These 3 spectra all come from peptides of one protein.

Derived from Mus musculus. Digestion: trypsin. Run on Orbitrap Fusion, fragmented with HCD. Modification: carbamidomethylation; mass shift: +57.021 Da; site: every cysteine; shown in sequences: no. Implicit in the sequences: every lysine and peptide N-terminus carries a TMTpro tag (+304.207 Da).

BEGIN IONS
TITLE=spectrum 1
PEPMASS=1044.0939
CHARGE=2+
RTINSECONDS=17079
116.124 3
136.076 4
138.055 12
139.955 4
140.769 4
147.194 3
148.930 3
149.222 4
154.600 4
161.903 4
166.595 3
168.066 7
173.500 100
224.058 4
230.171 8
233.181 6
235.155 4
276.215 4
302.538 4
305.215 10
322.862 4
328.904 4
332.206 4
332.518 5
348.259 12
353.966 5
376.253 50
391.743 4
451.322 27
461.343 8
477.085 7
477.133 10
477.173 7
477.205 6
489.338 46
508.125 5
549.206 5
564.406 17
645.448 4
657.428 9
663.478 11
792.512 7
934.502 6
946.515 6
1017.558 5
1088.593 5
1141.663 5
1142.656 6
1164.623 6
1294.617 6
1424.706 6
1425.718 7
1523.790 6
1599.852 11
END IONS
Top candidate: ALPASSDAFMEVLK [confident]
Matched peaks:
m/z 305.215: cleaved tag
m/z 348.259: a1
m/z 376.253: b1
m/z 451.322: y1
m/z 461.343: a2
m/z 489.338: b2
m/z 564.406: y2
m/z 657.428: b4
m/z 663.478: y3
m/z 792.512: y4
m/z 946.515: b7
m/z 1017.558: b8
m/z 1141.663: y7
m/z 1164.623: b9
m/z 1424.706: b11
m/z 1425.718: b11+i
m/z 1523.790: b12

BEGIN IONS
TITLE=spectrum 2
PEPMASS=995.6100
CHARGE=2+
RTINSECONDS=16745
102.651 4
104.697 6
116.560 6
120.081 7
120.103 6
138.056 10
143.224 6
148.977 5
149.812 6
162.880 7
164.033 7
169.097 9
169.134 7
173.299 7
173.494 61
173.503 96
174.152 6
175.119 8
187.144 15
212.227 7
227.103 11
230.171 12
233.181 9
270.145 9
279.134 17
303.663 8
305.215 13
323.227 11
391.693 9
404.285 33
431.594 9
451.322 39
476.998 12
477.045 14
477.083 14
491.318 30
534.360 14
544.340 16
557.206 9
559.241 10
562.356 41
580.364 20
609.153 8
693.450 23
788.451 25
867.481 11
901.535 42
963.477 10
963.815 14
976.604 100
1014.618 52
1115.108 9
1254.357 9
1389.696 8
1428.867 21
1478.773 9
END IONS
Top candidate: VSAPELIPSVLEK [confident]
Matched peaks:
m/z 169.097: AP internal
m/z 227.103: PE internal
m/z 305.215: cleaved tag
m/z 404.285: b1
m/z 451.322: y1
m/z 491.318: b2
m/z 534.360: a3
m/z 544.340: b3-H2O
m/z 562.356: b3
m/z 580.364: y2
m/z 693.450: y3
m/z 788.451: b5
m/z 901.535: b6
m/z 976.604: y6
m/z 1014.618: b7
m/z 1428.867: y10

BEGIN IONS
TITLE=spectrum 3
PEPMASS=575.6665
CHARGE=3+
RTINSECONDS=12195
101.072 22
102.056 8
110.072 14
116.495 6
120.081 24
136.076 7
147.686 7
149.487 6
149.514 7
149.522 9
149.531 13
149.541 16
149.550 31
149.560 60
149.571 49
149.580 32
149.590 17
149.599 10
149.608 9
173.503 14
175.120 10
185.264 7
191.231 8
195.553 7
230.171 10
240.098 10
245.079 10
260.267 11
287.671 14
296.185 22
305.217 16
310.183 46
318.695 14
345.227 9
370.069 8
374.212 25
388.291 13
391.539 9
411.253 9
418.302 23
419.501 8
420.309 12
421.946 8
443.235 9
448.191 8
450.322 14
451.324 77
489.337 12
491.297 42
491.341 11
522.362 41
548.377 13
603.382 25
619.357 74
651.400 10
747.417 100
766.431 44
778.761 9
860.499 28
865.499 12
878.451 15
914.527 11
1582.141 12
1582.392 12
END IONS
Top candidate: WQQLVDEAK [confident]
Matched peaks:
m/z 101.072: immonium Q
m/z 102.056: immonium E
m/z 305.217: cleaved tag
m/z 451.324: y1
m/z 491.297: b1
m/z 522.362: y2
m/z 619.357: b2
m/z 651.400: y3
m/z 747.417: b3
m/z 766.431: y4
m/z 860.499: b4
m/z 865.499: y5

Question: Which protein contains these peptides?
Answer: Kinetochore-associated protein 1 (Kntc1, Q8C3Y4).